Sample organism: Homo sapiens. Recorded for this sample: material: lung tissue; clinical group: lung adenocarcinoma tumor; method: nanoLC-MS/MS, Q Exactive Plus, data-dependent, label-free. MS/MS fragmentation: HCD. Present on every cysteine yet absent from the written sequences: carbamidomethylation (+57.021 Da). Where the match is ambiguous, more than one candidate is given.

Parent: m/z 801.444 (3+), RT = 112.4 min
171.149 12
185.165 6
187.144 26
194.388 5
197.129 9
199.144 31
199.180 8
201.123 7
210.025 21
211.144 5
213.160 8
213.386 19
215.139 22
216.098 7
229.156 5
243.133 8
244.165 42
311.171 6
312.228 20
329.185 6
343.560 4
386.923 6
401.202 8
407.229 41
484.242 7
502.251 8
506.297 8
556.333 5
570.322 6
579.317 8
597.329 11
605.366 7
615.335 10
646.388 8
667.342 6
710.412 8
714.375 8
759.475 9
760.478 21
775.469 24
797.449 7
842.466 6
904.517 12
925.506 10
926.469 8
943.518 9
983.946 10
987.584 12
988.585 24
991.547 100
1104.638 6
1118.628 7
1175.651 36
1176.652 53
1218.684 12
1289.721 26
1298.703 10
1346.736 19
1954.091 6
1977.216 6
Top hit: LTADTILNTLQNISEGLVVYPK, 99%
Calculated monoisotopic mass: 2401.3104 Da
Source protein: Adenylosuccinate lyase (ADSL, P30566)
Position in protein: 346-367
Taxon: Homo sapiens
Neutral mass: 2401.310 Da
Residues the ladder does not order: L1-T2, A3-D4, L7-N8, G16-L17, P21-K22
Fragment ions:
* 244.165 = y2
* 407.229 = y3
* 506.297 = y4
* 605.366 = y5
* 775.469 = y7
* 904.517 = y8
* 991.547 = y9
* 1104.638 = y10
* 1218.684 = y11
* 1346.736 = y12
* 215.139 = b2
* 401.202 = b4
* 502.251 = b5
* 615.335 = b6
* 842.466 = b8
* 943.518 = b9
* 1298.703 = b12
* 197.129 = b2-H2O
* 484.242 = b5-H2O
* 597.329 = b6-H2O
* 710.412 = b7-H2O
* 925.506 = b9-H2O
* 926.469 = b9-NH3
* 187.144 = a2
* 171.149 = int. VV-CO
* 185.165 = int. LV-CO
* 199.144 = int. VV
* 201.123 = int. IS
* 213.160 = int. LV
* 216.098 = int. NT
* 311.171 = int. LNT-H2O
* 312.228 = int. LVV
* 329.185 = int. LNT